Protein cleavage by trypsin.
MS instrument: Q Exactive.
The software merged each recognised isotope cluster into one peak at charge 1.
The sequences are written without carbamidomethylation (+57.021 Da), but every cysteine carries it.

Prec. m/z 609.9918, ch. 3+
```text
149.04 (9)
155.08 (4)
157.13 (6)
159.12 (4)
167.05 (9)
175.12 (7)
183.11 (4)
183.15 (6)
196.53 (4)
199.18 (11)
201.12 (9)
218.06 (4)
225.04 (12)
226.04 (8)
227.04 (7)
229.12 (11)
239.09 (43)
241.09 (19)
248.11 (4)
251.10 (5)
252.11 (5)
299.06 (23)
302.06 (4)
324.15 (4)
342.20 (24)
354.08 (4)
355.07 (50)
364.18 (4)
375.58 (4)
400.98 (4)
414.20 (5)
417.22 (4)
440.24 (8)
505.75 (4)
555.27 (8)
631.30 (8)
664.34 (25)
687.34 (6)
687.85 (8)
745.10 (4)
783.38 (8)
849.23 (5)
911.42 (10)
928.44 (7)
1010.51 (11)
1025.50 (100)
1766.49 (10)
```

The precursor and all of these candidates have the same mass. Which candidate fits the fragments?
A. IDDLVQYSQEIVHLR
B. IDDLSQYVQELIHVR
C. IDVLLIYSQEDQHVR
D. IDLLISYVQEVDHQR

D, which is IDLLISYVQEVDHQR. Compare the matched b and y ions: 2 for A, 2 for B, 4 for C and 10 for D.

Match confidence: firm, 99%
Assigned peaks:
- y1, 175.12
- y3, 440.24
- y4, 555.27
- y6, 783.38
- y7, 911.42
- y8, 1010.51
- y8 2+, 505.75
- y11 2+, 687.34
- b2, 229.12
- b3, 342.20
- a2, 201.12